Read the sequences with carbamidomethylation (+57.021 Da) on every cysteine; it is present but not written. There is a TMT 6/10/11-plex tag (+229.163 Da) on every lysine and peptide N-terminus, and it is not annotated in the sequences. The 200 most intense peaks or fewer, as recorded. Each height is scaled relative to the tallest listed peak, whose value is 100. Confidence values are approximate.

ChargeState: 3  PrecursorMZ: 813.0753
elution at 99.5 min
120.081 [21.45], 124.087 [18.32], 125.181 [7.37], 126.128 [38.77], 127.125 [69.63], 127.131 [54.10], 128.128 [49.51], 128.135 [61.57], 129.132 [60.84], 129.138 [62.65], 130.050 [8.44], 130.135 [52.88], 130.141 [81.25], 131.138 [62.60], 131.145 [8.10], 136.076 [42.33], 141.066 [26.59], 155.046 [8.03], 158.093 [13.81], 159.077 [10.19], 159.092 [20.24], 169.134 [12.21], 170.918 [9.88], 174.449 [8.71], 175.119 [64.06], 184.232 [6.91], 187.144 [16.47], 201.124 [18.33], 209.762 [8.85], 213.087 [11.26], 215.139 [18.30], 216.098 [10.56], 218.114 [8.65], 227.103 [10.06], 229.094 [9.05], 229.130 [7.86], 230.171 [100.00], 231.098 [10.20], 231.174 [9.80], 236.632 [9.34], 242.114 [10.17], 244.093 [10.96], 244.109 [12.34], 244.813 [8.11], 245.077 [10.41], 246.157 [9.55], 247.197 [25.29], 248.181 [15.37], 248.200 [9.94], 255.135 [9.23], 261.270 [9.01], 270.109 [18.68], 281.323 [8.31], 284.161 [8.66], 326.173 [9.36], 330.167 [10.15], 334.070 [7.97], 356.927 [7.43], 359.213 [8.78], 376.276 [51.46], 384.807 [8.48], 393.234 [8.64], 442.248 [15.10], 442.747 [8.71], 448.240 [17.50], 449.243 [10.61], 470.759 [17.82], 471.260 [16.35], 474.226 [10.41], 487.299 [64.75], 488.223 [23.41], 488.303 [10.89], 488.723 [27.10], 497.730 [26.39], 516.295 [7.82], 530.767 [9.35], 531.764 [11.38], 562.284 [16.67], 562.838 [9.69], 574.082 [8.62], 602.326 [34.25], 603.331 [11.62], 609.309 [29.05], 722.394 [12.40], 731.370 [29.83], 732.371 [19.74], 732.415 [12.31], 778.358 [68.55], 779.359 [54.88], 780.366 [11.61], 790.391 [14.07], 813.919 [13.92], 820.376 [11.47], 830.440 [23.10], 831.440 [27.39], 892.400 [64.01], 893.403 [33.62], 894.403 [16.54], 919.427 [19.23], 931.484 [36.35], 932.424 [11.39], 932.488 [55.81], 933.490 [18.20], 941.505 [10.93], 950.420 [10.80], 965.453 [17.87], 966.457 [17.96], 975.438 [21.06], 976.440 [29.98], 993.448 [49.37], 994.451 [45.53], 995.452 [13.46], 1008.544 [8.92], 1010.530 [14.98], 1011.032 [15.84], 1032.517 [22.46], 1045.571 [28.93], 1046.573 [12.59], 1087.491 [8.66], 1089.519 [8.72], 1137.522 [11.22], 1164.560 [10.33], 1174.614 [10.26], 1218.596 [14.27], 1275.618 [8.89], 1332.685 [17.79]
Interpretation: W[+31.9898]NTDNTLGTEITVEDQLAR
Confidence: probable
Runners-up: none close
Mods: dioxidation on W1
Theoretical neutral mass: 2436.1972 Da
Cleavages seen: 12 of 18
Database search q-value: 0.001
Protein: Non-selective voltage-gated ion channel VDAC1 (Vdac1, Q60932)
Protein's organism: Mus musculus
Assigned peaks: reporter ion = 126.128, reporter ion = 127.125, reporter ion = 127.131, reporter ion = 128.128, reporter ion = 128.135, reporter ion = 129.132, reporter ion = 129.138, reporter ion = 130.135, reporter ion = 130.141, reporter ion = 131.138, reporter ion = 131.145, y1-NH3 = 158.093, Imm-W = 159.092, y1 = 175.119, y2-NH3 = 229.130, tag ion = 230.171, tag ion isotope = 231.174, y2 = 246.157, internal TVE = 330.167, b1 = 448.240, b1 isotope = 449.243, y4 = 487.299, y4 isotope = 488.303, b2 = 562.284, y5 = 602.326, y5 isotope = 603.331, y6 = 731.370, y6 isotope = 732.371, b4 = 778.358, b4 isotope = 779.359, b4 2nd isotope = 780.366, y7 = 830.440, b5 = 892.400, b5 isotope = 893.403, b5 2nd isotope = 894.403, y8 = 931.484, a6 = 965.453, a6 isotope = 966.457, b6-H2O = 975.438, b6 = 993.448, b6 isotope = 994.451, b6 2nd isotope = 995.452

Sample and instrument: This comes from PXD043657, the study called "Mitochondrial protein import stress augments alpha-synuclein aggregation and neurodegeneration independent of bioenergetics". Sample source (organism): Mus musculus. Experimental condition: material: spinal cord, Triton X-100 insoluble fraction; extract: 0.5% Triton X-100 insoluble fraction. Digestion of the proteins employed trypsin. For these measurements the instrument was Orbitrap Fusion Lumos.